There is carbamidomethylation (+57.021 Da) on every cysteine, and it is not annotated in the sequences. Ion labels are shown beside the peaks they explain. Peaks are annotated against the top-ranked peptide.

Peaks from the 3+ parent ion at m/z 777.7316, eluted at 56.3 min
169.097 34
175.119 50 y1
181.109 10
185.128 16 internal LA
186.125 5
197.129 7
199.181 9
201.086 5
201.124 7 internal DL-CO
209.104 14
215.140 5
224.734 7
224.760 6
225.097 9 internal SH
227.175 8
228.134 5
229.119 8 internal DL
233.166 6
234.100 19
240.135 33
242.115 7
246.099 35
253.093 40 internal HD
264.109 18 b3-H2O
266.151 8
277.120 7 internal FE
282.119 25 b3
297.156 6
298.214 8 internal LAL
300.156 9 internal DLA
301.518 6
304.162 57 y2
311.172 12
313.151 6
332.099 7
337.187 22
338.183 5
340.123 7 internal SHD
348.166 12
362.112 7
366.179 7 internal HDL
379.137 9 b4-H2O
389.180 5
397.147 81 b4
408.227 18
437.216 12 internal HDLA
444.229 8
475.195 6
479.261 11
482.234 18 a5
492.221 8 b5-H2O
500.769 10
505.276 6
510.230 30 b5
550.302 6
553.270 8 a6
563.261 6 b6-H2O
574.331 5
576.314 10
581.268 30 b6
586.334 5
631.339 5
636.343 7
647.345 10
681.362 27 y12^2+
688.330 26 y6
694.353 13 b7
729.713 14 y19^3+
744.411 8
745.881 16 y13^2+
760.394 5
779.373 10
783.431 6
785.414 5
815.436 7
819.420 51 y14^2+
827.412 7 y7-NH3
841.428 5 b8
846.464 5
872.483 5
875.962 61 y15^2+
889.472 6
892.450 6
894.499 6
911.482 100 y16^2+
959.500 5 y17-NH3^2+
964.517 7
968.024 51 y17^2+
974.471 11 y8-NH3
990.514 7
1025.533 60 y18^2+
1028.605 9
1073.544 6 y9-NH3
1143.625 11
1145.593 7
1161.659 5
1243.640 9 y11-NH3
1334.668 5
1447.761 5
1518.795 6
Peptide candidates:
1) GSHDLALFETGLVFRPTGEER | confident, 99%
PTMs: none
Chemical formula: C103H159N29O33
Monoisotopic mass: 2330.1655 Da
Share of listed intensity explained: 63%
Bonds covered: 11 of 20
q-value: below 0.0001
From protein: Phenylalanine--tRNA ligase beta subunit (pheT, A0ABY6I5A8)
Location: 579-599
Species: Streptomyces peucetius
Precursor neutral mass: 2330.173 Da

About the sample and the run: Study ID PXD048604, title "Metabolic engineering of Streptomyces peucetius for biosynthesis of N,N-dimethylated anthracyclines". The sample originates from Streptomyces peucetius subsp. caesius. Enzyme used for proteolysis: trypsin. Run on Q Exactive HF, fragmented with HCD.